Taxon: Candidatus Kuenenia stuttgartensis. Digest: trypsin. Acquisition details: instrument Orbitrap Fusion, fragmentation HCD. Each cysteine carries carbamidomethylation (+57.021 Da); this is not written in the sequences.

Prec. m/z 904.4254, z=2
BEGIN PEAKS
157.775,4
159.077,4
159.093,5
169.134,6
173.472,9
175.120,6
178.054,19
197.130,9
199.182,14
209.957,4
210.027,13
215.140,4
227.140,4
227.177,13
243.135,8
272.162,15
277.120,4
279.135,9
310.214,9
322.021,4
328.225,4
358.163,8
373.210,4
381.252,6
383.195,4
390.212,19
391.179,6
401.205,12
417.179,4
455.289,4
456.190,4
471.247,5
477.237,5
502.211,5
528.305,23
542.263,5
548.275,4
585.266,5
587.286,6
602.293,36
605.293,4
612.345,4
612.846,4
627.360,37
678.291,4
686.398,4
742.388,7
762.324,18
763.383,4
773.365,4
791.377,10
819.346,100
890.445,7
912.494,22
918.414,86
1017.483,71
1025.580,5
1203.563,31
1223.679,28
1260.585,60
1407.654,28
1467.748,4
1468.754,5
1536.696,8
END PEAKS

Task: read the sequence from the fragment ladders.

Given a precursor m/z of 904.4254 and a charge of 2+, the neutral mass equals 1806.836 Da.

y series, C-terminal end first, starting from the mass of water plus a proton (19.018):
y1 175.120: +156.102 = R
y3 390.212: +215.092 = maybe N + T, or Q + S; order not shown
y5 602.293: +212.081 = maybe D + P; order not shown
y6 762.324: +160.031 = C(+57.02)
y7 819.346: +57.022 = G
y8 918.414: +99.068 = V
y9 1017.483: +99.069 = V
y10 1203.563: +186.080 = W
y11 1260.585: +57.022 = G
y12 1407.654: +147.069 = F
y13 1536.696: +129.042 = E
MH+ exceeds the last y ion by 271.15, corresponding to maybe D + R; order not shown

b series, N-terminal residue first, counted from a proton (1.007):
b2 159.077: +158.070 = maybe A + S, or G + T; order not shown
b3 272.162: +113.085 = L/I
b4 401.205: +129.043 = E
b5 548.275: +147.070 = F
b6 605.293: +57.018 = G
b7 791.377: +186.084 = W
b8 890.445: +99.068 = V

Reading, N- to C-terminus: <158.070>LEFGWVVGC<212.081><215.092>R (unresolved stretches are given as masses). L stands for leucine or isoleucine, which have the same mass.

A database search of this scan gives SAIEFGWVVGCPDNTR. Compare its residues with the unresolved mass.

SA weighs 158.069, for the gap of 158.070.
PD weighs 212.080, for the gap of 212.081.
NT weighs 215.091, for the gap of 215.092.
The peptide's calculated mass is 1806.836 Da.

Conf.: 99%
Assignments: 819.35 [y7], 918.41 [y8], 1017.48 [y9], 1260.59 [y11], 602.29 [y5], 1203.56 [y10], 1407.65 [y12], 390.21 [y3], 762.32 [y6], 272.16 [b3], 401.21 [b4], 791.38 [b7], 1536.70 [y13], 243.14 [int. IE], 890.45 [b8], 587.29 [b6-H2O], 391.18 [int. FGW], 175.12 [y1], 159.09 [imm(W)], 585.27 [y5-NH3], 159.08 [b2], 277.12 [int. EF], 215.14 [int. IE-CO], 773.37 [b7-H2O], 373.21 [a4], 383.20 [b4-H2O], 605.29 [b6], 763.38 [a7], 548.28 [b5]